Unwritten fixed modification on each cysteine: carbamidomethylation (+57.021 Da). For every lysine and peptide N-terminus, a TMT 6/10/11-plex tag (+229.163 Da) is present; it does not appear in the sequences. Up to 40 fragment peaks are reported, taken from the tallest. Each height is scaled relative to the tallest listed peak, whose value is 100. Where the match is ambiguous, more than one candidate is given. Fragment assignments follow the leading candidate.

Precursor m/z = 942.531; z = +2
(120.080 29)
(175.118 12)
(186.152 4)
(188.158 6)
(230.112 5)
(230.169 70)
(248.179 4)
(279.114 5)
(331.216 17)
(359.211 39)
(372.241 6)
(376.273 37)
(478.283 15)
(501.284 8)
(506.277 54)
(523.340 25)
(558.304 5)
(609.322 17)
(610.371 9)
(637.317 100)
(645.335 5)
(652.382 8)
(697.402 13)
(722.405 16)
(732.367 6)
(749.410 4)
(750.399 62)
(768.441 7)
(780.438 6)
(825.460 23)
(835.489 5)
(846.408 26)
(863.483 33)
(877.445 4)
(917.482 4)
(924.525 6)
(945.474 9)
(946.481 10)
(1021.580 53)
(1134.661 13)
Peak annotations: 376.273 is y1, 523.340 is y2, 610.371 is y3, 697.402 is y4, 768.441 is y5, 825.460 is y6, 924.525 is y7, 1021.580 is y8, 1134.661 is y9, 359.211 is b1, 506.277 is b2, 637.317 is b3, 750.399 is b4, 863.483 is b5, 331.216 is a1, 478.283 is a2, 609.322 is a3, 722.405 is a4, 835.489 is a5, 279.114 is int. FM, 120.080 is imm F, 230.169 is cleaved tag
Best match: EFMILPVGASSFK
ID confidence: confident
Runners-up: none
Modifications: only the fixed ones
Molecular formula: C83[13C]8H144N16[15N]2O22S
Calculated monoisotopic mass: 1883.0632 Da
Matched intensity: 83%
Bond coverage: 12 of 12
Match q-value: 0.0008
Residues the ladder does not order: none

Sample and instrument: The enzyme used for digestion was trypsin. Fragmentation by HCD.